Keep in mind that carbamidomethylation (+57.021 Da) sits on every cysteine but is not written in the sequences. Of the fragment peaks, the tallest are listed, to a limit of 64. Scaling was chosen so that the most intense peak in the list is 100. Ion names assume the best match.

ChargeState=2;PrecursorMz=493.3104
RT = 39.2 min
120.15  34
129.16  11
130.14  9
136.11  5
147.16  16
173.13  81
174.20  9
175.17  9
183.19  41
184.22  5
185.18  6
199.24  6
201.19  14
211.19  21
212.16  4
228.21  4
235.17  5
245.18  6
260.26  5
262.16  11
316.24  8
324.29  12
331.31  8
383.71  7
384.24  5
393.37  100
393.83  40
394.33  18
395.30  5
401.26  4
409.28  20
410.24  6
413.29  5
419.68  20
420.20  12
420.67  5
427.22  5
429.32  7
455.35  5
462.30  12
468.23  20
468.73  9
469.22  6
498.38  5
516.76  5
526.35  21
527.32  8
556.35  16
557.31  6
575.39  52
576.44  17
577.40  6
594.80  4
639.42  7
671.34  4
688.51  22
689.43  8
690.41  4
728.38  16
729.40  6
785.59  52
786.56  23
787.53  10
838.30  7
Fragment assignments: y1 +K 147.16; y2 +I 260.26; y3 +A 331.31; y4 +M 462.30; y5 +L 575.39; y6 +I 688.51; y7 +P 785.59; y7^2+ 393.37; b2 +SL 201.19; y1-H2O 129.16; b2-H2O 183.19; a2 173.13; y5 isotope 576.44; y6 isotope 689.43; y7 isotope 786.56
Proposed peptides:
1) SLPILMAIK: firm, 99%
Modified residues: none; Elemental formula: C46H84N10O11S; Monoisotopic mass: 984.6042 Da; Precursor error: +2.1 ppm; Bonds covered: 7 of 8; Organism: Nitrosopumilus maritimus

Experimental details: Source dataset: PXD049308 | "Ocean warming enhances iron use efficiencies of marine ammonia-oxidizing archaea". The sample was obtained from Nitrosopumilus maritimus SCM1. Sample conditions: strain: SCM1; material: whole cells; medium: trace metal clean medium with 1 mM ammonia. Proteins were digested with trypsin. The data come from Orbitrap Fusion. Fragment tolerance: 0.5 m/z.